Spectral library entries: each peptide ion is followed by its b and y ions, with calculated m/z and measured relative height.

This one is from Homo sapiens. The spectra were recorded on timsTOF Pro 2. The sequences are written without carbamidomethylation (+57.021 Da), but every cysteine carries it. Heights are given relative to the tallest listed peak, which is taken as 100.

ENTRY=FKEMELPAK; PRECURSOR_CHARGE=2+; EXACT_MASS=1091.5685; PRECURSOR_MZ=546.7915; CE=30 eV
m/z	I(rel)	assignment
276.171	57.1	b2+
315.203	58.6	y3+
405.213	35.7	b3+
428.287	61.4	y4+
557.329	57.1	y5+
665.296	88.6	b5+
688.370	38.6	y6+
817.412	100.0	y7+

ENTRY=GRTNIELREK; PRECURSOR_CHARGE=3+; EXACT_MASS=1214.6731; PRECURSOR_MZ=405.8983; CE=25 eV
m/z	I(rel)	assignment
214.130	10.7	b2+
315.178	28.4	b3+
429.220	100.0	b4+
432.257	16.2	y3+
451.259	40.1	y7++
542.305	5.1	b5+
545.341	58.4	y4+
671.347	5.6	b6+
674.383	49.2	y5+

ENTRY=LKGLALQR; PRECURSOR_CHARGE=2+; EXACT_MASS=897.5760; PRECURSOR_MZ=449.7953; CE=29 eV
m/z	I(rel)	assignment
242.186	17.5	b2+
303.178	3.7	y2+
416.262	3.7	y3+
487.299	4.7	y4+
600.383	13.1	y5+
657.404	100.0	y6+
785.499	7.4	y7+

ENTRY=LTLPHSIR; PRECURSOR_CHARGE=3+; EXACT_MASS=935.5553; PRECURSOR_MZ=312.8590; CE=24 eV
m/z	I(rel)	assignment
175.119	69.1	y1+
325.187	36.8	b6++
375.235	30.9	y3+
512.294	100.0	y4+
609.347	95.6	y5+

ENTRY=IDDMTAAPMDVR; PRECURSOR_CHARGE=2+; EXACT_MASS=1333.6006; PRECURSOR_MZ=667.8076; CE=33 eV
m/z	I(rel)	assignment
274.187	11.3	y2+
344.145	42.5	b3+
520.255	21.7	y4+
576.233	35.8	b5+
617.308	100.0	y5+
647.271	46.2	b6+
688.345	18.9	y6+
759.382	9.4	y7+
860.429	23.6	y8+
991.470	26.4	y9+
1061.428	11.3	b10+
1106.497	22.6	y10+

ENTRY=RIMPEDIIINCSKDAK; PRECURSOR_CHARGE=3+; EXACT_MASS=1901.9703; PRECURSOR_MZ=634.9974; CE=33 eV
m/z	I(rel)	assignment
270.192	48.2	b2+
333.177	19.3	y3+
354.671	36.8	y6++
401.233	9.6	b3+
411.692	34.2	y7++
468.234	77.2	y8++
524.776	8.8	y9++
548.304	10.5	y5+
581.318	47.4	y10++
627.328	9.6	b5+
638.832	76.3	y11++
678.344	28.1	b11++
708.334	21.1	y6+
742.355	100.0	b6+
822.377	31.6	y7+
843.421	28.1	b14++
855.439	77.2	b7+
935.461	42.1	y8+
968.523	9.6	b8+
1048.546	20.2	y9+
1081.607	17.5	b9+
1161.630	20.2	y10+
1502.752	8.8	y13+